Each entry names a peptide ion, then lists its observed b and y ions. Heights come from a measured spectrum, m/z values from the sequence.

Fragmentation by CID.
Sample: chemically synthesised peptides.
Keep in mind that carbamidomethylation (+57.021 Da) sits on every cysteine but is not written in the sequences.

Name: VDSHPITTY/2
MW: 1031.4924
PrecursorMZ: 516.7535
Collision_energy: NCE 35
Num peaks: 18
182.08 57 y1
215.10 6 b2
283.13 37 y2
366.19 4 y6 2+
375.69 1 b7 2+
384.18 13 y3
409.71 2 y7 2+
426.22 15 b8 2+
439.19 20 b4
497.26 2 y4
536.25 2 b5
594.31 22 y5
649.33 33 b6
731.37 1 y6
750.38 45 b7
818.40 12 y7
851.43 100 b8
933.43 4 y8

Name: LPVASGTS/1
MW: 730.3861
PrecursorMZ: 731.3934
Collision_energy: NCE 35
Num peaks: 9
310.21 27 b3
351.15 8 y4
381.25 66 b4
422.19 44 y5
468.28 67 b5
521.26 9 y6
525.30 45 b6
618.31 72 y7
626.35 100 b7

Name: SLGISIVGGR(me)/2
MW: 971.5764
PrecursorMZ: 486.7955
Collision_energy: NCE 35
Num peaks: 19
189.13 19 y1
201.12 17 b2
246.16 7 y2
258.14 13 b3
303.18 31 y3
358.23 5 y7 2+
371.23 33 b4
386.74 24 y8 2+
402.25 100 y4
443.28 24 y9 2+
458.26 62 b5
515.33 61 y5
571.34 31 b6
602.36 84 y6
670.41 16 b7
715.45 7 y7
727.43 4 b8
772.47 39 y8
784.46 5 b9

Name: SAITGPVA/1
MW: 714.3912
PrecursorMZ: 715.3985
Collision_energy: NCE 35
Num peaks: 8
286.18 34 y3
343.20 30 y4
373.21 3 b4
430.23 10 b5
444.25 100 y5
527.28 3 b6
557.33 25 y6
626.35 72 b7

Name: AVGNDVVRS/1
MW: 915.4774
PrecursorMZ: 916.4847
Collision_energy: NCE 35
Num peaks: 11
342.18 1 b4
361.22 5 y3
457.20 6 b5
460.29 73 y4
556.27 7 b6
575.31 7 y5
655.34 6 b7
689.36 3 y6
746.38 10 y7
811.44 100 b8
845.45 5 y8

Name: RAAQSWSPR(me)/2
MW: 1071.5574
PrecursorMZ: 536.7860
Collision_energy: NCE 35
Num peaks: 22
189.13 32 y1
228.15 4 b2
257.64 1 b5 2+
286.19 14 y2
299.18 7 b3
350.68 2 b6 2+
373.22 12 y3
387.70 2 y6 2+
394.20 3 b7 2+
423.22 4 y7 2+
427.24 22 b4
442.72 1 b8 2+
458.74 6 y8 2+
514.27 51 b5
559.30 19 y4
646.33 20 y5
700.35 27 b6
774.39 11 y6
787.38 100 b7
845.43 29 y7
884.44 29 b8
916.46 38 y8

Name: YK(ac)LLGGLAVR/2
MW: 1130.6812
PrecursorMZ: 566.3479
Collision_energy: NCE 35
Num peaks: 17
175.12 2 y1
274.19 4 y2
334.18 55 b2
345.22 8 y3
447.26 58 b3
458.31 3 y4
484.82 5 y9 2+
515.33 13 y5
560.34 3 b4
572.35 41 y6
617.37 5 b5
674.39 2 b6
685.44 56 y7
787.47 6 b7
798.52 100 y8
858.51 4 b8
957.58 4 b9

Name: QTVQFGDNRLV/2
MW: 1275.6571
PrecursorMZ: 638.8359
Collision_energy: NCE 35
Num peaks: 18
231.17 5 y2
329.18 10 b3
387.27 10 y3
457.24 15 b4
474.75 15 y8 2+
501.31 30 y4
523.75 15 b9 2+
524.28 15 y9 2+
574.81 10 y10 2+
580.30 100 b10 2+
604.31 10 b5
616.34 35 y5
673.36 65 y6
776.36 10 b7
820.43 65 y7
948.49 25 y8
1046.50 10 b9
1047.56 15 y9

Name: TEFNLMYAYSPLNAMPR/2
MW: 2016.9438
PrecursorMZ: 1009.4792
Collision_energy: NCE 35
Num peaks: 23
403.21 2 y3
474.25 3 y4
588.29 4 y5
605.29 2 b5
701.38 3 y6
736.33 5 b6
798.43 100 y7
885.46 23 y8
894.43 2 y15 2+
899.40 5 b7
958.96 1 y16 2+
970.43 12 b8
1048.52 24 y9
1119.56 22 y10
1133.50 9 b9
1220.53 53 b10
1282.62 20 y11
1413.67 12 y12
1430.67 2 b12
1526.75 2 y13
1544.71 3 b13
1615.75 5 b14
1746.79 8 b15

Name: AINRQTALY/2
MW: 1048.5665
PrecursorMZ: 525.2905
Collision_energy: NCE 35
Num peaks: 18
182.08 38 y1
185.13 13 b2
295.17 43 y2
342.69 3 b6 2+
366.20 12 y3
378.21 27 b7 2+
433.23 15 y7 2+
434.75 100 b8 2+
455.27 5 b4
467.25 4 y4
489.77 1 y8 2+
583.33 9 b5
595.31 2 y5
684.38 24 b6
751.41 2 y6
755.42 95 b7
865.45 28 y7
868.50 78 b8